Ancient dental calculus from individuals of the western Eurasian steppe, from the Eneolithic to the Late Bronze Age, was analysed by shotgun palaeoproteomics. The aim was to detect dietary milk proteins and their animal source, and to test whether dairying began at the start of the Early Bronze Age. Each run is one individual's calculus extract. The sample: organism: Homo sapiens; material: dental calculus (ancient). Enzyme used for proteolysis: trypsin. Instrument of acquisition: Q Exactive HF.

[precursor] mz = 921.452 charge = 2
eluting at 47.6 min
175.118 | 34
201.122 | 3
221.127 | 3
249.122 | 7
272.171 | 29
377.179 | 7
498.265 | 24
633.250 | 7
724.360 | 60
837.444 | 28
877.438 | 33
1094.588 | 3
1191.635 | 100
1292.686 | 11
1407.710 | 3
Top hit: FTGEESPSGILPQ[+0.9840]PEPR, 98%
Calculated monoisotopic mass: 1840.8843 Da
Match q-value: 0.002
Precursor neutral mass: 1840.889 Da
Residues the ladder does not order: F1-T2, G3-E4, E5-S6, S8-I10, P12-Q13, P14-E15
Fragment ions: 175.118 is y1 | 272.171 is y2 | 498.265 is y4 | 724.360 is y6 | 837.444 is y7 | 1094.588 is y10 | 1191.635 is y11 | 1407.710 is y13 | 249.122 is b2 | 633.250 is b6-H2O | 221.127 is a2